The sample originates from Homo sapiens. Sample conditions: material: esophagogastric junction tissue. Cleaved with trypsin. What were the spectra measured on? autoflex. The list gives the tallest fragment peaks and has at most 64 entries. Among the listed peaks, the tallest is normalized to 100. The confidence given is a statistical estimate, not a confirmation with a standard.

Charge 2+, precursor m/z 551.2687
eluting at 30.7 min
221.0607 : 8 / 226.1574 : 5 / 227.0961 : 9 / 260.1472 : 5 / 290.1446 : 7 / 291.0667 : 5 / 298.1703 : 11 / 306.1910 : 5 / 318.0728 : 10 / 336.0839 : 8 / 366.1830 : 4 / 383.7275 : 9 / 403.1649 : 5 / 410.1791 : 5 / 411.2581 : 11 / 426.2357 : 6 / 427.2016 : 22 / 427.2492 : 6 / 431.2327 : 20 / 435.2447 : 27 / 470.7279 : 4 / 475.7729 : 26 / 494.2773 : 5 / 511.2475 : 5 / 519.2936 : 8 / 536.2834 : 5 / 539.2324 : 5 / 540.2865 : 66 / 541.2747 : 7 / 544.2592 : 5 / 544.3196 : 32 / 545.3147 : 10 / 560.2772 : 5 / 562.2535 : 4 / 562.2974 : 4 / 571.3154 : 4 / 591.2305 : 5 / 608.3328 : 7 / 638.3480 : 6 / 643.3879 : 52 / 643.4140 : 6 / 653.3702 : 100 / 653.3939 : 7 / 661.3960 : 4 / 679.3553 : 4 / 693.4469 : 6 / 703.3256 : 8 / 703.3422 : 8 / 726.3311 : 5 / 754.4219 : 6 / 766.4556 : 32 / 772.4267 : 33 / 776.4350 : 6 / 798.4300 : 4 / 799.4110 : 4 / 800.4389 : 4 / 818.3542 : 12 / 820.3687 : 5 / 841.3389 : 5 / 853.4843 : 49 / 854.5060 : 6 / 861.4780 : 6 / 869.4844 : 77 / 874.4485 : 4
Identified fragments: a2 at 221.0607, y2 at 290.1446, b3-H2O at 318.0728, b3 at 336.0839, y6(2+) at 383.7275, y3-NH3 at 410.1791, internal PSII at 411.2581, y3 at 427.2016, y7(2+) at 427.2492, y8(2+) at 475.7729, y4 at 540.2865, b5 at 562.2535, y5 at 653.3702, internal PSIILH at 661.3960, y6 at 766.4556, y7 at 853.4843
Candidates: {"C[Trioxidation]PSIILHDR": "highly likely, 90%"}
Chemical formula: C45H76N14O16S; Error: -5.1 ppm; Backbone bonds with an ion: 7 of 8; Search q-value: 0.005; Organism: Homo sapiens; Stretches of unproven order: D8-R9